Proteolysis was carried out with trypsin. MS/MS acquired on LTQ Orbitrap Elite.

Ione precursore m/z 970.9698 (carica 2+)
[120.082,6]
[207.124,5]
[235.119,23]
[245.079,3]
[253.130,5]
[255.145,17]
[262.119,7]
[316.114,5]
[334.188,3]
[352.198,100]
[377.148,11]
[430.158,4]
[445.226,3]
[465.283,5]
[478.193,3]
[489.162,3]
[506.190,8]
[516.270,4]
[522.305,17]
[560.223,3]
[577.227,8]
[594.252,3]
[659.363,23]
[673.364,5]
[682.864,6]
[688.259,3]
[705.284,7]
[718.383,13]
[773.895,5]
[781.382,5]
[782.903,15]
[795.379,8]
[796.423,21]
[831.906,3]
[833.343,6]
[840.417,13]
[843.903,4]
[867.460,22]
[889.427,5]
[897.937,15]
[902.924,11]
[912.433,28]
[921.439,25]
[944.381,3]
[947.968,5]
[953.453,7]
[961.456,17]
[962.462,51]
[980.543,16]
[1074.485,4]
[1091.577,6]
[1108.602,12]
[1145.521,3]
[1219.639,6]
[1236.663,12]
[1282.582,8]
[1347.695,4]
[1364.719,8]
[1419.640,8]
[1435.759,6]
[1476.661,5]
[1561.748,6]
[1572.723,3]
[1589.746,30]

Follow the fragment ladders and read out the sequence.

For precursor m/z 970.9698 and charge 2+: neutral mass 1939.925 Da.

y ions in order from the C-terminus, measured from water plus a proton (19.018):
y2 255.145: +236.127 = a gap that may be H + V (this step gives no order)
y3 352.198: +97.053 = P
y4 465.283: +113.085 = L/I
y5 522.305: +57.022 = G
y6 659.363: +137.058 = H
y7 796.423: +137.060 = H
y8 867.460: +71.037 = A
y9 980.543: +113.083 = L/I
y10 1108.602: +128.059 = Q
y11 1236.663: +128.061 = Q
y12 1364.719: +128.056 = Q
y13 1435.759: +71.040 = A
Final y -> MH+: 505.17 = an open gap

b-ion ladder, read starting at the N-terminus, from a single proton (1.007):
b2 262.119: +261.112 = a gap that may be F + N (this step gives no order)
b3 377.148: +115.029 = D
b4 506.190: +129.042 = E
b5 577.227: +71.037 = A
b6 705.284: +128.057 = Q
b7 833.343: +128.059 = Q
b9 1074.485: +241.142 = a gap that may be L/I + Q (this step gives no order)
b10 1145.521: +71.036 = A
b11 1282.582: +137.061 = H
b12 1419.640: +137.058 = H
b13 1476.661: +57.021 = G
b14 1589.746: +113.085 = L/I
From the last b ion to the whole peptide (MH+ - H2O): 333.18 = an open gap

From these steps alone: {261.112}DEAQQQLAHHGLP{236.127}. L stands for leucine or isoleucine, which have the same mass.

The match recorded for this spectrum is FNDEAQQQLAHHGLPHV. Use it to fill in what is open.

261.112 = FN (calculated 261.111)
236.127 = HV (calculated 236.127)
The whole peptide comes to 1939.929 Da, against 1939.925 measured.

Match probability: 99%
Peak assignments:
120.082: imm F
207.124: int(PH-CO)
235.119: int(PH)
245.079: int(DE)
255.145: y2
262.119: b2
316.114: int(DEA)
334.188: y3-H2O
352.198: y3
377.148: b3
430.158: int(NDEA)
465.283: y4
478.193: a4
489.162: b4-NH3
506.190: b4
522.305: y5
577.227: b5
659.363: y6
682.864: y12++
688.259: b6-NH3
705.284: b6
718.383: y13++
773.895: y14-H2O++
782.903: y14++
795.379: b14++
796.423: y7
831.906: y15-NH3++
833.343: b7
840.417: y15++
843.903: b15++
867.460: y8
912.433: b16++
944.381: b8-NH3
962.462: parent-NH3++
980.543: y9
1074.485: b9
1091.577: y10-NH3
1108.602: y10
1145.521: b10
1219.639: y11-NH3
1236.663: y11
1282.582: b11
1347.695: y12-NH3
1364.719: y12
1419.640: b12
1435.759: y13
1476.661: b13
1561.748: a14
1572.723: b14-NH3
1589.746: b14